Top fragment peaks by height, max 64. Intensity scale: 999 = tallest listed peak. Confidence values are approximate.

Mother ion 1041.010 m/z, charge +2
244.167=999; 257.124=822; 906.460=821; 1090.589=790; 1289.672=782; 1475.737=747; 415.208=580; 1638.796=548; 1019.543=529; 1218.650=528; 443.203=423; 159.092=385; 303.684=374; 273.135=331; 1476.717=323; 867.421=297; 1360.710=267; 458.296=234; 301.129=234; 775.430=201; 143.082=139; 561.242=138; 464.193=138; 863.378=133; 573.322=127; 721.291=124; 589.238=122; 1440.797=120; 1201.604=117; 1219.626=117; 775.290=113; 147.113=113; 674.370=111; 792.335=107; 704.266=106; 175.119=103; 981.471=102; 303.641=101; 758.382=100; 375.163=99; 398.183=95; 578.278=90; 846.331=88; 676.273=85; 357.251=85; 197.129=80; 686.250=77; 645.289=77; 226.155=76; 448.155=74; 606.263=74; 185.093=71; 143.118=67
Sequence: AANWYDAAQAIMTTDTLPK
Assignment confidence: 0.99
Modified residues: none
Theoretical neutral mass: 2079.9935 Da
Bond coverage: 17 of 18
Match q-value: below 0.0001
Order taken from the database: none
Peak assignments:
m/z 244.167: y2
m/z 257.124: b3
m/z 906.460: y8
m/z 1090.589: y10
m/z 1289.672: y12
m/z 1475.737: y14
m/z 415.208: a4
m/z 1638.796: y15
m/z 1019.543: y9
m/z 1218.650: y11
m/z 443.203: b4
m/z 159.092: imm W
m/z 273.135: internal NW-CO
m/z 1360.710: y13
m/z 458.296: y4
m/z 301.129: internal NW
m/z 775.430: y7
m/z 143.082: b2
m/z 464.193: internal NWY
m/z 863.378: b8
m/z 573.322: y5
m/z 721.291: b6
m/z 589.238: b5-NH3
m/z 1201.604: y11-NH3
m/z 775.290: b7-NH3
m/z 147.113: y1
m/z 674.370: y6
m/z 792.335: b7
m/z 704.266: b6-NH3
m/z 758.382: y7-NH3
m/z 846.331: b8-NH3
m/z 357.251: y3
m/z 226.155: y2-H2O
m/z 606.263: b5

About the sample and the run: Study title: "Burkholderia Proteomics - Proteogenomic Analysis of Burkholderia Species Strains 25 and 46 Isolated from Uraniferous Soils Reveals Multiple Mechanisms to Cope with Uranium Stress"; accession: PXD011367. The sample was sourced from Burkholderia sp. H5.7(2011). Recorded for this sample: strain: SRS-46; genome: SAMN08567954; material: cells; treatment: uranyl nitrate; dose: 1000 µM uranium; time: 1 day; medium: 4 M medium with 0.04% yeast extract. The sample was digested using trypsin. Acquired on Q Exactive.